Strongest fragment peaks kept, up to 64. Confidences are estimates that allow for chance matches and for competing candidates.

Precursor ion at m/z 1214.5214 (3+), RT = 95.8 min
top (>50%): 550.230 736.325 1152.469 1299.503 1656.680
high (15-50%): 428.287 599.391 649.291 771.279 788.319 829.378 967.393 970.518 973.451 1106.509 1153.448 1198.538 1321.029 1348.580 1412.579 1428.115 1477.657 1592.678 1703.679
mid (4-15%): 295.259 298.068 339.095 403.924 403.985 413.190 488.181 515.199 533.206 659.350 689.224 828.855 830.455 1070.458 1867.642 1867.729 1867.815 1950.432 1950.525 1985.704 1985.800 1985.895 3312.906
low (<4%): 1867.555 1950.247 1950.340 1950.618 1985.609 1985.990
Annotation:
y4: 550.23
y5 +V: 649.29
y6 +S: 736.33
y8 +C(+57.02)A: 967.39
y10 +GQ: 1152.47
y11 +M(+15.99): 1299.50
y12 +L: 1412.58
y14 +PF: 1656.68
y14^2+: 828.86
b7: 689.22
b18: 1985.80
y4-17: 533.21
y12-64: 1348.58
b8-17: 771.28
HFQ internal: 413.19
Best match: ADNGSDEVDVDDLLDHFQPFLM(+15.99)GQC(+57.02)ASVC(+57.02)NEK, good, 90%
PTMs: oxidation on M22, carbamidomethylation on C25 and carbamidomethylation on C29
Elemental formula: C151H229N41O58S3
Explained intensity: 55%
Cleavages seen: 9 of 31
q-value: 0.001
Protein match: Nitronate monooxygenase domain-containing protein (SMACR_01661, A0A8S9A171)
Neutral mass: 3640.542 Da
Order taken from the database: A1-E7, V8-Q18, P19-F20, G23-Q24, C25-A26, C29-K32

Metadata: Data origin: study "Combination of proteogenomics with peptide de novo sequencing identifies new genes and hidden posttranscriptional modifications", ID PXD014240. The sample is from Sordaria macrospora. The sample: strain: R19027 (wild type); genotype: wild type; genome: PRJNA391581; material: mycelium; time: 7 days; medium: BMM liquid medium; method: trypsin digestion, pH 8. Enzyme used for proteolysis: trypsin.